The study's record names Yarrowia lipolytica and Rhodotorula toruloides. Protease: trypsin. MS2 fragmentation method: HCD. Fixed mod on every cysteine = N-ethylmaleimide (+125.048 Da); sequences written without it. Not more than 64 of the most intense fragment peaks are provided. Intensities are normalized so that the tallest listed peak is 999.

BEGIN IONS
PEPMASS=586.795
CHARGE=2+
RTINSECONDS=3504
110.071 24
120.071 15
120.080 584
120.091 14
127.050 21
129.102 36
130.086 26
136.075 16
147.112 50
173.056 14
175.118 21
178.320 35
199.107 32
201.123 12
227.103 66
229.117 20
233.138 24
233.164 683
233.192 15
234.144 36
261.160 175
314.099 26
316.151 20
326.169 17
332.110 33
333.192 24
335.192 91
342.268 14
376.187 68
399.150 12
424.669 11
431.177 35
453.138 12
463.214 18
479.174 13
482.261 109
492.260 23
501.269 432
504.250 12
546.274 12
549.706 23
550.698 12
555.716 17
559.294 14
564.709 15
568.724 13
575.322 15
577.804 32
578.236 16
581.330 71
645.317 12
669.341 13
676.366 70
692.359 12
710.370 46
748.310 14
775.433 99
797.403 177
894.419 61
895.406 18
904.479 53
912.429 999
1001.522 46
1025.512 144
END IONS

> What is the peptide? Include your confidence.
FLDSEVFTSK
ID confidence: very strong
Runners-up: none

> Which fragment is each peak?
147.112 → y1
234.144 → y2
335.192 → y3
482.261 → y4
581.330 → y5
710.370 → y6
797.403 → y7
912.429 → y8
1025.512 → y9
261.160 → b2
376.187 → b3
463.214 → b4
129.102 → y1-H2O
130.086 → y1-NH3
692.359 → y6-H2O
894.419 → y8-H2O
895.406 → y8-NH3
504.250 → y9-H2O++
233.164 → a2
201.123 → internal-LD-CO
229.117 → internal-LD
314.099 → internal-DSE-H2O
316.151 → internal-LDS
332.110 → internal-DSE
431.177 → internal-DSEV
120.080 → imm. F

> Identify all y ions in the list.
y1, y2, y3, y4, y5, y6, y7, y8 and y9.

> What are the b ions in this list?
b2, b3 and b4.

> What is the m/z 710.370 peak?
m/z: 710.370 | Ion: y6 | Description: the last 6 residues (EVFTSK), charge 1+

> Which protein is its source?
BY PROTMAP: gi|342319290|gb|EGU11239.1| Sorting nexin-41 [Rhodotorula glutinis ATCC 204091] (FGENESH: predicted gene_1.770, A0A0K3C5G5, Rhodotorula toruloides), residues 482 to 491; number of other genes with the same peptide: 3.